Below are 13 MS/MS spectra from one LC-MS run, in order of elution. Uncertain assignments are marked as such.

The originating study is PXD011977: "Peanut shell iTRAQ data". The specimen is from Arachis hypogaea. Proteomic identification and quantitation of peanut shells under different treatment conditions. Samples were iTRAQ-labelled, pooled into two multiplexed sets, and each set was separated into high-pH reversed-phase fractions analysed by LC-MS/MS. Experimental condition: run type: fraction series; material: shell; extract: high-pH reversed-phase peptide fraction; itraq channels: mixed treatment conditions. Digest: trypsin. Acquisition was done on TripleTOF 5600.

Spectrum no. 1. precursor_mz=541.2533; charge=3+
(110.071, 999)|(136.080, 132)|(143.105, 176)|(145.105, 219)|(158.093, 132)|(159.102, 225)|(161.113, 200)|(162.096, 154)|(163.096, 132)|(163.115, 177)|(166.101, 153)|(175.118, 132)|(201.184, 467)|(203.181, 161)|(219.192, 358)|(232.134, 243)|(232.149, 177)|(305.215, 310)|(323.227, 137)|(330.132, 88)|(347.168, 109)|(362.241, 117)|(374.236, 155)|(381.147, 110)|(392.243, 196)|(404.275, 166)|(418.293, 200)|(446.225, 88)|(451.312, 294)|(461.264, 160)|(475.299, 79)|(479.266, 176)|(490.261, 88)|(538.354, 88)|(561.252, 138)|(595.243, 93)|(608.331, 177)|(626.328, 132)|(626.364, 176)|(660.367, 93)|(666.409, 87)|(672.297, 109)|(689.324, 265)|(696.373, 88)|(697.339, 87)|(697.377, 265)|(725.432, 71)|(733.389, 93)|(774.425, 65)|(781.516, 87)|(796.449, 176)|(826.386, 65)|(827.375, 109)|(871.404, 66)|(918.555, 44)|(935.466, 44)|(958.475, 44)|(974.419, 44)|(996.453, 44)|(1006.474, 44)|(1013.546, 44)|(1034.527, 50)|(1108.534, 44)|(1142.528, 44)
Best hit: not identified

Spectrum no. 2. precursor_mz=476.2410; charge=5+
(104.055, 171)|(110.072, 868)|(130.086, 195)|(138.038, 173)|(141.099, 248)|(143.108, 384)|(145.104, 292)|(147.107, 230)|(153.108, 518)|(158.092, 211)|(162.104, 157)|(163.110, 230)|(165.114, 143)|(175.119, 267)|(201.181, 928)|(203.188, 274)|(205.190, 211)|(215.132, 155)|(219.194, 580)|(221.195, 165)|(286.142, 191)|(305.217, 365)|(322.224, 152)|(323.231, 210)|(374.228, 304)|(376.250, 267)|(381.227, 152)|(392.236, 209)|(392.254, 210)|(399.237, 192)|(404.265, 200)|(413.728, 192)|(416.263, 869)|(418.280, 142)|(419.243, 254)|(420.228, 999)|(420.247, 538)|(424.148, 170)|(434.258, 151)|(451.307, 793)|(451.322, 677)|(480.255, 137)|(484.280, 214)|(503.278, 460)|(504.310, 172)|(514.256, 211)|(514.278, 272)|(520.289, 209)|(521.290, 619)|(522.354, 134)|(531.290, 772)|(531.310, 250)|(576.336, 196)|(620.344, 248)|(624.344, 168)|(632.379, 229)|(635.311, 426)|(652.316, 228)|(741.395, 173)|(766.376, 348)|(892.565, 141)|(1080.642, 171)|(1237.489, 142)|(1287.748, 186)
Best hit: unidentified

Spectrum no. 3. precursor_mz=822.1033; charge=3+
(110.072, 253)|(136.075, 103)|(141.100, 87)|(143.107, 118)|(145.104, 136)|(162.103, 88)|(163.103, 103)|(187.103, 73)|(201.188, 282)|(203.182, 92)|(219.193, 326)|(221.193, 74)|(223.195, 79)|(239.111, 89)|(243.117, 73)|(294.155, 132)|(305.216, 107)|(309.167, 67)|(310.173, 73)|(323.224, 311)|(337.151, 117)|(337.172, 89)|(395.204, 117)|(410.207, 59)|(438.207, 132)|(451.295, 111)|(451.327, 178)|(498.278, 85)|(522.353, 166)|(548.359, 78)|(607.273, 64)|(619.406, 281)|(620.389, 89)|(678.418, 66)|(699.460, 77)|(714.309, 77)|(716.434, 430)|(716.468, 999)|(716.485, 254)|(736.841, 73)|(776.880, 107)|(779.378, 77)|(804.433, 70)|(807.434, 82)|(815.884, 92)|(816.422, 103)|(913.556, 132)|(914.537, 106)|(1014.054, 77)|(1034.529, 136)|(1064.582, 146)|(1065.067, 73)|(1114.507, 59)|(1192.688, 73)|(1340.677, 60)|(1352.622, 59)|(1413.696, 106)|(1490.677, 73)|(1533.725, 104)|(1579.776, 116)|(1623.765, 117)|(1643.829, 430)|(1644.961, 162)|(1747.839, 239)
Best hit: no confident match

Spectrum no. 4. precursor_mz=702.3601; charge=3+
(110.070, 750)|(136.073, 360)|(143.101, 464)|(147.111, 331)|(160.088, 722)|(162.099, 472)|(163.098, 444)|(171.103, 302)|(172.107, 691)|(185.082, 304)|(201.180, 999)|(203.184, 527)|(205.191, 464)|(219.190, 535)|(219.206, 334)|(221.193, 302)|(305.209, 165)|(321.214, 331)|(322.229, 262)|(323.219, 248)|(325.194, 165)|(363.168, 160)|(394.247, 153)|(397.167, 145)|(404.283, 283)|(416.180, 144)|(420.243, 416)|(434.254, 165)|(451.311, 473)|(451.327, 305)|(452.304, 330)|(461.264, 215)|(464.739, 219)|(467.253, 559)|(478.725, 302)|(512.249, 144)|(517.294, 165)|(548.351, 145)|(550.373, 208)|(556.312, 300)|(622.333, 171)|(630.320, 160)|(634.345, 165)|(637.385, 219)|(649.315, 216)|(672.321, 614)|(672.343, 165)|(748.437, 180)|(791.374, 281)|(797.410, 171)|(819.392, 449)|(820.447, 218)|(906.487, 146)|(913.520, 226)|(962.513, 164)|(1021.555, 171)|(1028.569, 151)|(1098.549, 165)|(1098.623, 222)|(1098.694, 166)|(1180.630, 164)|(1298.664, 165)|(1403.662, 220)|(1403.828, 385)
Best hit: (+304.21)-DHDFHLLDGNSVK(+304.21)
Estimated confidence: 0.75
Peaks accounted for: 110.07 = imm(H); 672.32 = b3; 451.31 = y1; 819.39 = b4; 420.24 = b1; 478.73 = b5^2; 649.32 = b8^2; 550.37 = y2; 305.21 = tag ion; 906.49 = y6-17

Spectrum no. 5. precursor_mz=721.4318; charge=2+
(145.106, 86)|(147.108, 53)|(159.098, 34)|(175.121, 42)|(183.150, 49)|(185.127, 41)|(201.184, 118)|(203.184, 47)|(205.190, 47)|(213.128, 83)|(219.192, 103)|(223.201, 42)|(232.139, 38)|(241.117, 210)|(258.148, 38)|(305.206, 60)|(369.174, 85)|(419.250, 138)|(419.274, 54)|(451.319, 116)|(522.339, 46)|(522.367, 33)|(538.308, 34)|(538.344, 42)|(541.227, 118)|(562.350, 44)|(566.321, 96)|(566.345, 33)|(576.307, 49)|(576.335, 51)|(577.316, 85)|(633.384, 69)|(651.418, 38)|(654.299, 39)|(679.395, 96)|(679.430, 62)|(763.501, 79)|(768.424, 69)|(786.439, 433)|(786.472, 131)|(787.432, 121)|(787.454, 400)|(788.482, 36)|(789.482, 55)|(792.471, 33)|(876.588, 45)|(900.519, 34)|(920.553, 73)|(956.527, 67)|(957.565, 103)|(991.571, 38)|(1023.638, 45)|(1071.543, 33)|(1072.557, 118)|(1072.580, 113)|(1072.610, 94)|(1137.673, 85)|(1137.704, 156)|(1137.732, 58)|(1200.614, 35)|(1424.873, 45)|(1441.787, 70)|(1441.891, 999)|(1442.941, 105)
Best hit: (+304.21)-NFLLQAK(+304.21)
Estimated confidence: 0.70
Peaks accounted for: 1441.89 = prec; 419.25 = b1; 451.32 = y1; 679.40 = b3; 566.32 = b2; 763.50 = y4; 920.55 = b5; 633.38 = y3-17; 1023.64 = y6; 876.59 = y5; 651.42 = a3; 991.57 = b6

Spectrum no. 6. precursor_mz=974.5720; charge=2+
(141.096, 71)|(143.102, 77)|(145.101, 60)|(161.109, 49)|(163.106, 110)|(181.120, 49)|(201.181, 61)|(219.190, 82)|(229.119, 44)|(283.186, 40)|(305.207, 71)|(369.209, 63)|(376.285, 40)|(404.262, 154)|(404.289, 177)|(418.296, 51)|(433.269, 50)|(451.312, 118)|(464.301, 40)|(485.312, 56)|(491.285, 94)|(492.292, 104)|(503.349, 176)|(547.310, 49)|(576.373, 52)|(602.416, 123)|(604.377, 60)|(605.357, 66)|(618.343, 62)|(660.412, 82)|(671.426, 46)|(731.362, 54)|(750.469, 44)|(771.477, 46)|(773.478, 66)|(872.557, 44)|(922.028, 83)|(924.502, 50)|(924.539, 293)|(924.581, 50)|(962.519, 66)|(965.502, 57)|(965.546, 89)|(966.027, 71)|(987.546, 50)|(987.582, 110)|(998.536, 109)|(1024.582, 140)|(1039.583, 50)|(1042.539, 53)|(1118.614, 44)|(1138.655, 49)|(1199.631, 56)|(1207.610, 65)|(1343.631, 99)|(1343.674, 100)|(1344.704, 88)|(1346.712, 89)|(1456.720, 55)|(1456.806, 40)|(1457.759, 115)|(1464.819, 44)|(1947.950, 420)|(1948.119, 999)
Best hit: (+304.21)-GANILVDPNGEIK(+304.21)
Estimated confidence: 0.75
Peaks accounted for: 1948.12 = prec; 451.31 = y1; 987.58 = b7; 965.55 = prec-18^2; 773.48 = b5; 433.27 = b2; 547.31 = b3; 750.47 = y4; 872.56 = b6

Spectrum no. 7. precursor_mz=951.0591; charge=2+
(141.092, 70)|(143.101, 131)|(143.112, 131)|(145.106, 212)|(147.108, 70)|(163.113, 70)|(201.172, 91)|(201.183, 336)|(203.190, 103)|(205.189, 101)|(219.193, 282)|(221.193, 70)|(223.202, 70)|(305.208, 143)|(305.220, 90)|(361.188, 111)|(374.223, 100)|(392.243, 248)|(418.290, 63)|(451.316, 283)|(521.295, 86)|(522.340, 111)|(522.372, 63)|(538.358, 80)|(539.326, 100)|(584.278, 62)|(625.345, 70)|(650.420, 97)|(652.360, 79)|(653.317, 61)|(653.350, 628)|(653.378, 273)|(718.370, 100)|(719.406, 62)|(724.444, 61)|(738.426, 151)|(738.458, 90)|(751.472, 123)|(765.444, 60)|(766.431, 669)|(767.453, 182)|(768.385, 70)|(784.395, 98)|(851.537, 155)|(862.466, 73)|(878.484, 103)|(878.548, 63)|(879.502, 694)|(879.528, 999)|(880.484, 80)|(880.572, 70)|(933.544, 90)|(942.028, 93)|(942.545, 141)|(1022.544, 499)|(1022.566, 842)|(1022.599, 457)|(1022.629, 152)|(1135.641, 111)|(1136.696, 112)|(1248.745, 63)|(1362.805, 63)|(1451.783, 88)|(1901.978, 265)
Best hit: no confident match

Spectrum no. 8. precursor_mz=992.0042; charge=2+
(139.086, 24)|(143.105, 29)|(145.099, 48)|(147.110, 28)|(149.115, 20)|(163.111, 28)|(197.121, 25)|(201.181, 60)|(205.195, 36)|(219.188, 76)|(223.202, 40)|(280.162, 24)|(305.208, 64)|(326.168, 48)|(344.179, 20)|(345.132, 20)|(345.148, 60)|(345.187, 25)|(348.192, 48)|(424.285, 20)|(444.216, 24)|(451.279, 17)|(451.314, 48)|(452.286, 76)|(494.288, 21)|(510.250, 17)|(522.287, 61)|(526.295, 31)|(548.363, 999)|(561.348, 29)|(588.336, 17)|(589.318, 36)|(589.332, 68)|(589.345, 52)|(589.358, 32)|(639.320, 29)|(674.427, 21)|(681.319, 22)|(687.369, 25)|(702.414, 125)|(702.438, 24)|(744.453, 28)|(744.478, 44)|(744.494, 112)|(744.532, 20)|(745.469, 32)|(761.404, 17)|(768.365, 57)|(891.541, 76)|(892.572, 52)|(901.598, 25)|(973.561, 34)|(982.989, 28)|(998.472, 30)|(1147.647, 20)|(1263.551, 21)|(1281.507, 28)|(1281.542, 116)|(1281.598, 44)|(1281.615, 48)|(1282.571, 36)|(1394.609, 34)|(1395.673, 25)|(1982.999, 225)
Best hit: none found

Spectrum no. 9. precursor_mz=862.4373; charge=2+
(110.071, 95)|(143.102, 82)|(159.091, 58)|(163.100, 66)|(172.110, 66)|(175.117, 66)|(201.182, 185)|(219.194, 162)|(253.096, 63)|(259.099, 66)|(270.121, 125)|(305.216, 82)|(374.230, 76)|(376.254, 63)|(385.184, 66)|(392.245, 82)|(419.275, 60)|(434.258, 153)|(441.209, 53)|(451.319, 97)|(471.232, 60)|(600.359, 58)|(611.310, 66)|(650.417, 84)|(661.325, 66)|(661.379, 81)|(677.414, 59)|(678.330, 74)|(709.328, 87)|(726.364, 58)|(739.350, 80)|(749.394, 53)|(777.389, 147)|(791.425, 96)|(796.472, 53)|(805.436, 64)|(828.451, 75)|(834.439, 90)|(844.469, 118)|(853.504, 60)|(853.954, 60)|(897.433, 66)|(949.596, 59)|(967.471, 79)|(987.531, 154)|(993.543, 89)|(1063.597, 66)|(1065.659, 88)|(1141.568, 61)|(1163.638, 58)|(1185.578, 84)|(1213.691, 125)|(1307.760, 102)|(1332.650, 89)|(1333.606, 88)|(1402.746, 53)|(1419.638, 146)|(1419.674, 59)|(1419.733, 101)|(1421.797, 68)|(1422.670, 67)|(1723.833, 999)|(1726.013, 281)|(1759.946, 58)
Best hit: (+304.21)-SFAFASVESSMTR
Estimated confidence: 0.55
Peaks accounted for: 1332.65 = y12; 1185.58 = y11; 305.22 = tag ion; 392.25 = b1; 967.47 = y9; 828.45 = b5; 175.12 = y1

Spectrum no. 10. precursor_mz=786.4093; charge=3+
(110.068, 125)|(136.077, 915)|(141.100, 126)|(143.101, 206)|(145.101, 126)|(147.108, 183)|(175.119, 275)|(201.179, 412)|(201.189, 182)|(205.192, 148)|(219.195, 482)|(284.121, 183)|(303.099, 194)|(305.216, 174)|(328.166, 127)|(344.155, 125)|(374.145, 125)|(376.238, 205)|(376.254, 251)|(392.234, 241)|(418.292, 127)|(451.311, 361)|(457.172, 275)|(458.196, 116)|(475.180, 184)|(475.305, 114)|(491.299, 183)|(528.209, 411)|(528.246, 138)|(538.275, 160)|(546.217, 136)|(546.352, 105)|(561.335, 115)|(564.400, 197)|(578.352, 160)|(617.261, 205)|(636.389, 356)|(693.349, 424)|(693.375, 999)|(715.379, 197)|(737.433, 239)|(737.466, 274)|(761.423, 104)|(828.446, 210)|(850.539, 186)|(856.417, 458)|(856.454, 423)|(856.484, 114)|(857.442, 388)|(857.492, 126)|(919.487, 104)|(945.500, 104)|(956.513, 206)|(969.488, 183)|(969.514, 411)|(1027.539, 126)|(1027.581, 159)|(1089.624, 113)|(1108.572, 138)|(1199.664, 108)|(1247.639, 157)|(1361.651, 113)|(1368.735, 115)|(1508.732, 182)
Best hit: unassigned

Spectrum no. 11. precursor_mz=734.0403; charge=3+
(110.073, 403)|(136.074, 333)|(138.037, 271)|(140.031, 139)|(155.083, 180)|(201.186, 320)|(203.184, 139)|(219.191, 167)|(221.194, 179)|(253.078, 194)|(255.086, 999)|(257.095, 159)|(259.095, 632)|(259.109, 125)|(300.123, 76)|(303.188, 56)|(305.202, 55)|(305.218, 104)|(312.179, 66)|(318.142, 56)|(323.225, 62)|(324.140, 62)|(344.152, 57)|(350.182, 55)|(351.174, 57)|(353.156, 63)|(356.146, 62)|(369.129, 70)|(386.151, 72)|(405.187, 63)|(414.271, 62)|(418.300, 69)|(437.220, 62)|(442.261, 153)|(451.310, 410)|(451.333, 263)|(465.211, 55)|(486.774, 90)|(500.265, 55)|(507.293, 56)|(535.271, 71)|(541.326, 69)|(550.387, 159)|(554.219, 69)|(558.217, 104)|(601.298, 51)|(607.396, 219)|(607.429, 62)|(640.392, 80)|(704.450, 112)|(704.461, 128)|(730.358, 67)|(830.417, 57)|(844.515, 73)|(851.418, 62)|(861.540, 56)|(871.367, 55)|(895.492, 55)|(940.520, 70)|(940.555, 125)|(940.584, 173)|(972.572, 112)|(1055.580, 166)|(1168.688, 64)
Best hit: no reliable match

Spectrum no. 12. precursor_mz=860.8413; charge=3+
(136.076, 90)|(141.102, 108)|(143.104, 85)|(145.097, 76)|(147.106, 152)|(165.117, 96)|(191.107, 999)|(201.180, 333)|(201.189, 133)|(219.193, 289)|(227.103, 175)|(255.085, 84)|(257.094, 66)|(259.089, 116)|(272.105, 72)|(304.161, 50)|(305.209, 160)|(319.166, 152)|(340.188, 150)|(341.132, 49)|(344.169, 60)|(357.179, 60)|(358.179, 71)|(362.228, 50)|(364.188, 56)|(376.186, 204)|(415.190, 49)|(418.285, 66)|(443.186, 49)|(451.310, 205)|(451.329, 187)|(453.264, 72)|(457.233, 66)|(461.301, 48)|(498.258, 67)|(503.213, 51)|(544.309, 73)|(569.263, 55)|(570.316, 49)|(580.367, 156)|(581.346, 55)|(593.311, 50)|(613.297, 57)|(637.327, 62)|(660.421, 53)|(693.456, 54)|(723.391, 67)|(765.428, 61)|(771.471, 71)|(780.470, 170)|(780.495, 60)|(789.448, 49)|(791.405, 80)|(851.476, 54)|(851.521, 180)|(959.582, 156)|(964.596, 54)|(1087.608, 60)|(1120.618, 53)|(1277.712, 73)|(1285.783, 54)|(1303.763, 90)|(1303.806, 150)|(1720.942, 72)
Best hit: not identified

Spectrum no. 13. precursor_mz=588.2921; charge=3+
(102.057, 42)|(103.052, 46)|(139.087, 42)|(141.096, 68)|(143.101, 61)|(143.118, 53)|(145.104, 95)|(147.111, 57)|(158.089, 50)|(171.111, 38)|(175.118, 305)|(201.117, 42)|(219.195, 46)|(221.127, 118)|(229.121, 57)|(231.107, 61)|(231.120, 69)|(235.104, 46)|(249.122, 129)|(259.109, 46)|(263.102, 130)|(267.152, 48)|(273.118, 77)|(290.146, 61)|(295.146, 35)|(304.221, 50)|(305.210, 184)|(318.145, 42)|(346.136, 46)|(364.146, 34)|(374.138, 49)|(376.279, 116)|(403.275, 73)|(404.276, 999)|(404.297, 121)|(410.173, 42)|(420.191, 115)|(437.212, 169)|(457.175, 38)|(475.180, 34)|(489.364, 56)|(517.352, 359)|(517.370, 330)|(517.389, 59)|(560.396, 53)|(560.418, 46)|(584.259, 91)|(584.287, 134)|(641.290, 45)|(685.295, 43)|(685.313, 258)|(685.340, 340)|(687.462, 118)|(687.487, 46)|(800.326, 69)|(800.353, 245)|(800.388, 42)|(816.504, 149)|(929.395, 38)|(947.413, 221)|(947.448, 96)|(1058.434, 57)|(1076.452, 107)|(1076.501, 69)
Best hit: unidentified